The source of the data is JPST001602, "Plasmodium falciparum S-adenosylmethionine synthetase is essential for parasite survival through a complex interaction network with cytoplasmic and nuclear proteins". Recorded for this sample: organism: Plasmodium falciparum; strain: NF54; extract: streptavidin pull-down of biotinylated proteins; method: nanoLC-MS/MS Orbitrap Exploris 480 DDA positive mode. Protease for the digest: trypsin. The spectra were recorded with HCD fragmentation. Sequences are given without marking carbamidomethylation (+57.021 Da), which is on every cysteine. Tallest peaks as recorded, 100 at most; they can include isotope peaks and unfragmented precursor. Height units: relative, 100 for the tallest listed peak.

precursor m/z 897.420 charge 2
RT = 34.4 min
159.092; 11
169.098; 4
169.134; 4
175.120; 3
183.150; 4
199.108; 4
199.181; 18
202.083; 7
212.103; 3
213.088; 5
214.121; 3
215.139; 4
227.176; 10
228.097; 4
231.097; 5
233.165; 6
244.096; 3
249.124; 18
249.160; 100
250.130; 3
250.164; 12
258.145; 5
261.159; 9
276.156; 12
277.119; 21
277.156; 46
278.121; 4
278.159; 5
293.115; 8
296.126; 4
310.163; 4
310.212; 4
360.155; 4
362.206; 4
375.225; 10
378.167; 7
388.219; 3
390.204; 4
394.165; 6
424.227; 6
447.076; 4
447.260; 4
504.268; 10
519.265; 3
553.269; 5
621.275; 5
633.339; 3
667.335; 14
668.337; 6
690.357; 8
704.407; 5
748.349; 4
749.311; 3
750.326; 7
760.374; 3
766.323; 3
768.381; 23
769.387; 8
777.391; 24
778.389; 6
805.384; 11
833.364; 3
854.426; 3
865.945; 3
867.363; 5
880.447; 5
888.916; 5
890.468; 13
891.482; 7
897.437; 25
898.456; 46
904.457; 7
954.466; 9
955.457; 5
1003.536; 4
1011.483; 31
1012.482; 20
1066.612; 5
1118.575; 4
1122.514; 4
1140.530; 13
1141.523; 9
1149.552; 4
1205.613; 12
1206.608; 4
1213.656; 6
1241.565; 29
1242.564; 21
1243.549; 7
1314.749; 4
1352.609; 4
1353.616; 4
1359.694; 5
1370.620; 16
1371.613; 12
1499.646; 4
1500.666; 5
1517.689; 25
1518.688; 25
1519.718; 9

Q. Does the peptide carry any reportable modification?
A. Negative.

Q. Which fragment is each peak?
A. a2+ 249.16; b2+ 277.16; y8+ 1011.48; y10+ 1241.57; y12+ 1517.69; y12+ isotope 1518.69; y6+ 768.38; y10+ isotope 1242.56; int(FE) 277.12; y8+ isotope 1012.48; int(FE-CO) 249.12; y11+ 1370.62; y5+ 667.34; y9+ 1140.53; a2+ isotope 250.16; y11+ isotope 1371.61; y2+ 276.16; immonium W 159.09; y3+ 375.23; y4+ 504.27; y7+ 954.47; int(IF) 261.16; y6+ isotope 769.39; int(YE) 293.12; int(FET) 378.17; int(IF-CO) 233.17; b3+ 424.23; y5+ isotope 668.34; int(TYE) 394.17; precursor-NH3++ 888.92; b4+ 553.27; b12-H2O+ 1500.67; b2+ isotope 278.16; y2-H2O+ 258.15; int(ET-H2O) 213.09; int(ET) 231.10; int(FET-H2O) 360.16; y11-H2O+ 1352.61; int(FE) isotope 278.12; y9-H2O+ 1122.51; int(IFE) 390.20; y11-H2O+ isotope 1353.62; int(FE-CO) isotope 250.13

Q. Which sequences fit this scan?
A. YIFETEGWTYEVEK
Estimated confidence: 99%

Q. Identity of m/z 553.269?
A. The identity of the m/z 553.269 peak is b4+: the first 4 residues (YIFE), charge 1+.

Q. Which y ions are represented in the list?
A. y2, y3, y4, y5, y6, y7, y8, y9, y10, y11 and y12.

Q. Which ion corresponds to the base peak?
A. The identity of the m/z 249.160 peak is a2+: the first 2 residues (YI), charge 1+, minus CO.

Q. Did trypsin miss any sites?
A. None.